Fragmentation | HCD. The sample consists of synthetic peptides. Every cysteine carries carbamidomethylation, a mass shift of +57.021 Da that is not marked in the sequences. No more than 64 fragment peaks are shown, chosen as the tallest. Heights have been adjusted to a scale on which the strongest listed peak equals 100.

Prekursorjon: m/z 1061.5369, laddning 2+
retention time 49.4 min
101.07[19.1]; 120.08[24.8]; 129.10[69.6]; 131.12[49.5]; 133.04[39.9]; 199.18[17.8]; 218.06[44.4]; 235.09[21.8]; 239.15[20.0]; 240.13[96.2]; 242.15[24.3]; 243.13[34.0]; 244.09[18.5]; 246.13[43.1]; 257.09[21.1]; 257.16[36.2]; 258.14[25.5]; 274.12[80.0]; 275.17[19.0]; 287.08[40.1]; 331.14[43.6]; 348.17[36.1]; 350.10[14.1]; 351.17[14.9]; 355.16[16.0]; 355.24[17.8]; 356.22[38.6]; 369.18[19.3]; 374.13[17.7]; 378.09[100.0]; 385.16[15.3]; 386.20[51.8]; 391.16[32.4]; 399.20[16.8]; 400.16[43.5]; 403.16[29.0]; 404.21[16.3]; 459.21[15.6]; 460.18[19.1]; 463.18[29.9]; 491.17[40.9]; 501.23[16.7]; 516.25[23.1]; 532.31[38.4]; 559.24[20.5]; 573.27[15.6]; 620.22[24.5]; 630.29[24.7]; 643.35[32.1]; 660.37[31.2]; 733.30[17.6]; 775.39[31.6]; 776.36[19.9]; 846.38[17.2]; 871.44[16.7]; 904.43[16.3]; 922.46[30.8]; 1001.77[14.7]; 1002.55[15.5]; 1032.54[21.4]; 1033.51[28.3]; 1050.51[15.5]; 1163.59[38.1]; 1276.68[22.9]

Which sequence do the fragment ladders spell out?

Neutral precursor mass: 2121.059 Da, from m/z 1061.5369 at charge 2+.

Beginning at water plus a proton (19.018), read the y ions from the C-terminus:
y2 275.17: +256.15 = perhaps K + Q (order unknown)
y3 404.21: +129.04 = E
y4 532.31: +128.10 = K
y5 660.37: +128.06 = Q
y6 775.39: +115.02 = D
y7 922.46: +147.07 = F
y8 1050.51: +128.05 = Q
y9 1163.59: +113.08 = L/I
y10 1276.68: +113.09 = L/I
From the last y ion to the whole peptide (MH+): 845.39 = a stretch that the mass alone does not identify

Series: b; read from: N-terminus; start: a proton (1.007):
b2 274.12: +273.11 = perhaps C(+57.02) + L/I, or S + W (order unknown)
b3 331.14: +57.02 = G
b4 491.17: +160.03 = C(+57.02)
b6 733.30: +242.13 = perhaps E + L/I, or K + N (order unknown)
b7 846.38: +113.08 = L/I

That gives [273.11]GC[242.13]LLLQFDQKE[256.15]; these steps do not settle the rest. Mass does not tell L from I, so L stands for either.

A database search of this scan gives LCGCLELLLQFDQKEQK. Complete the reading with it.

273.11 Da is LC(cam), whose residues add up to 273.115.
242.13 Da is LE, whose residues add up to 242.127.
256.15 Da is QK, whose residues add up to 256.154.
The whole peptide comes to 2121.060 Da, against 2121.059 measured.

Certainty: 99%
Annotation:
* 378.09 = internal CGC
* 274.12 = b2
* 129.10 = y1-H2O
* 386.20 = y3-H2O
* 331.14 = b3
* 246.13 = a2
* 491.17 = b4
* 133.04 = immonium C(cam)
* 356.22 = internal LEL
* 532.31 = y4
* 1163.59 = y9
* 257.16 = y2-H2O
* 391.16 = internal QFD
* 643.35 = y5-NH3
* 775.39 = y6
* 660.37 = y5
* 922.46 = y7
* 463.18 = a4
* 403.16 = internal CLE
* 1033.51 = y8-NH3
* 258.14 = y2-NH3
* 120.08 = immonium F
* 516.25 = internal CLEL
* 1276.68 = y10
* 101.07 = immonium Q
* 460.18 = internal GCLE
* 275.17 = y2
* 733.30 = b6
* 846.38 = b7
* 501.23 = internal DQKE
* 404.21 = y3
* 1050.51 = y8
* 385.16 = internal CLE-H2O